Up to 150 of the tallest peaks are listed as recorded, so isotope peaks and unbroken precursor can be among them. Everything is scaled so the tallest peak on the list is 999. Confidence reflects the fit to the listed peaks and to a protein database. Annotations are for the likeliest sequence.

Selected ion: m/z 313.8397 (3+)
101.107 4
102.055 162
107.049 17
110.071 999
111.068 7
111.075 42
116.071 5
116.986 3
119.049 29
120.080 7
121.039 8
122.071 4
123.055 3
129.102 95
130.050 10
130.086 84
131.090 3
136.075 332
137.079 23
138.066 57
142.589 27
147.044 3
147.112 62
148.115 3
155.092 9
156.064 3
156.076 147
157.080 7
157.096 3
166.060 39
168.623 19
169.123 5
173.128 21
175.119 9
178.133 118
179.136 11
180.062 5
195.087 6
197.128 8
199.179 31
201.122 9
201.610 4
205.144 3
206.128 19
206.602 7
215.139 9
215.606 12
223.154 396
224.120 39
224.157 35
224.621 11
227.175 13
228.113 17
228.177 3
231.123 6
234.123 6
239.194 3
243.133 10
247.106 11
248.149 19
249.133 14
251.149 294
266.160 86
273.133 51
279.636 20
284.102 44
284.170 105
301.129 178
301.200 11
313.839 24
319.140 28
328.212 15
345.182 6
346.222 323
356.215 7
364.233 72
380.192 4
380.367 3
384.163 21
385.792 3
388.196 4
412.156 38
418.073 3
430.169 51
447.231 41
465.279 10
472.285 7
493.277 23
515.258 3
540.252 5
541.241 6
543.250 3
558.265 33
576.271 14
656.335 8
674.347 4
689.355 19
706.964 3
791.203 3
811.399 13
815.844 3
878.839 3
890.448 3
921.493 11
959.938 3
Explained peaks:
110.071,H immonium
223.154,a2
136.075,Y immonium
346.222,b3-H2O
251.149,b2
301.129,int. YH
102.055,E immonium
284.170,y2
129.102,y1-H2O
266.160,y2-H2O
130.086,y1-NH3
364.233,b3
147.112,y1
273.133,int. YH-CO
430.169,int. EYH
111.075,H immonium isotope
447.231,y3
224.120,y3 2+
224.157,a2 isotope
558.265,y4-H2O
199.179,int. IL-CO
142.589,y2 2+
313.839,precursor 3+
137.079,Y immonium isotope
493.277,b4
279.636,y4-H2O 2+
689.355,y5
576.271,y4
227.175,int. IL
215.606,y3-NH3 2+
224.621,y3 2+ isotope
243.133,int. LE
465.279,a4
215.139,int. LE-CO
656.335,b5
356.215,int. ILE
345.182,y5 2+
101.107,K immonium
388.196,b6-H2O 2+
543.250,int. LEYH
148.115,y1 isotope
228.177,int. IL isotope
131.090,y1-NH3 isotope
What it could be:
* HILEYHK [very likely, 95%]
Monoisotopic mass: 938.4974 Da; Explained intensity: 80%; Backbone bonds with an ion: 5 of 6

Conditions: Proteins were cut into peptides with trypsin. Spectrometer: Q Exactive. The peak lists were processed by MaxQuant, which moves fragments of known charge to their 1+ m/z.